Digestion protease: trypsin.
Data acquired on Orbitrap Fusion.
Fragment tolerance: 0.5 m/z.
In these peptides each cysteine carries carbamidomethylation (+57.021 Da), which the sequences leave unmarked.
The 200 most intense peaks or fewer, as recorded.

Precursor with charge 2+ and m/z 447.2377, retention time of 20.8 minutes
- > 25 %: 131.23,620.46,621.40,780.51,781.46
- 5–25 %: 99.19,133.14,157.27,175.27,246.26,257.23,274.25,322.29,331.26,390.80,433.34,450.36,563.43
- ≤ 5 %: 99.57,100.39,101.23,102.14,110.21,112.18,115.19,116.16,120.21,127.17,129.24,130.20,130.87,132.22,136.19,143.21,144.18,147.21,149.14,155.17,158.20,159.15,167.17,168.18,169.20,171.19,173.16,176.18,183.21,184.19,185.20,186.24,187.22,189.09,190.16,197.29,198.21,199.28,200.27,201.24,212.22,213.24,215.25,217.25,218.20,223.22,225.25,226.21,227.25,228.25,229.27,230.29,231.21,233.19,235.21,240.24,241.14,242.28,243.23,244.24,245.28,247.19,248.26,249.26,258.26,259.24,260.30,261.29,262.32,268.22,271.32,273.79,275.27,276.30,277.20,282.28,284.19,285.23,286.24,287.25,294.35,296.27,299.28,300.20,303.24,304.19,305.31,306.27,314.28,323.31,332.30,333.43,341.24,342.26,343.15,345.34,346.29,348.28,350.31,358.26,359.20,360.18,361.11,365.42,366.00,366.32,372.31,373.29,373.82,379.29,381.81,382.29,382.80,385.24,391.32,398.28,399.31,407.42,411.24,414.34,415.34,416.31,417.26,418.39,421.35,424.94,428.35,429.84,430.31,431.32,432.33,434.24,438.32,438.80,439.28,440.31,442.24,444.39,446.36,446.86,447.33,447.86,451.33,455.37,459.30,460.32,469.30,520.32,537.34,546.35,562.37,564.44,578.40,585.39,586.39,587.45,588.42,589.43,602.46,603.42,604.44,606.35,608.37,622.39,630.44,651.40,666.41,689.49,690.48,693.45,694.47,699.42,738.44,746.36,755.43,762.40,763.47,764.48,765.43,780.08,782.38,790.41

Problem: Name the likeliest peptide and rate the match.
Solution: LCGLQFR (prob. 99%)

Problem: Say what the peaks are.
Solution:
- y5, 620.46
- y6, 780.51
- y5 iso1, 621.40
- y6 iso1, 781.46
- y3, 450.36
- y1, 175.27
- y4, 563.43
- y6++, 390.80
- b2, 274.25
- y1-H2O, 157.27
- b3, 331.26
- b2-NH3, 257.23
- y2, 322.29
- a2, 246.26
- y3-NH3, 433.34
- y2-NH3, 305.31
- imm(F), 120.21
- y4 iso1, 564.44
- y6-NH3, 763.47
- a4, 416.31
- y5-NH3, 603.42
- y3 iso1, 451.33
- y5-NH3 iso1, 604.44
- y3-NH3 iso1, 434.24

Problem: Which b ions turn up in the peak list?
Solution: b2 and b3.